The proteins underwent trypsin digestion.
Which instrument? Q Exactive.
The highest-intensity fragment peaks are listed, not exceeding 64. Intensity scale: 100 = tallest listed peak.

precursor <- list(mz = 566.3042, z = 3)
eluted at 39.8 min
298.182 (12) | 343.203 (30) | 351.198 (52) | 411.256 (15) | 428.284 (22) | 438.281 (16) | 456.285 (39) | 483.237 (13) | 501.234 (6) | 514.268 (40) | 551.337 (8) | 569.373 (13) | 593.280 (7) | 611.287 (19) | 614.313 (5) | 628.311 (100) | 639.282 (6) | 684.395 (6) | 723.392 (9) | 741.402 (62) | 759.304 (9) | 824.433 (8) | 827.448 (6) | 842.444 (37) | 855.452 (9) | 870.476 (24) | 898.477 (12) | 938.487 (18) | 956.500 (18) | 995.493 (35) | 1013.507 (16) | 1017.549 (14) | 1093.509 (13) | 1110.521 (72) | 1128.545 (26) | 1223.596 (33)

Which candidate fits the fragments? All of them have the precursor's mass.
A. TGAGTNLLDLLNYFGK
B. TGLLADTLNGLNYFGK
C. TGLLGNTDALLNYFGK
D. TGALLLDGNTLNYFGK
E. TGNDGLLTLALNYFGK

TGALLLDGNTLNYFGK, option D.

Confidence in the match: secure
Peak annotations:
b4+ 343.203
y3+ 351.198
b5+ 456.285
y4+ 514.268
b6+ 569.373
y5-NH3+ 611.287
y5+ 628.311
b7+ 684.395
b8-H2O+ 723.392
b8+ 741.402
y7-H2O+ 824.433
y7+ 842.444
b9+ 855.452
b10-H2O+ 938.487
b10+ 956.500
y9-H2O+ 995.493
y9+ 1013.507
y10-H2O+ 1110.521
y10+ 1128.545
y11-H2O+ 1223.596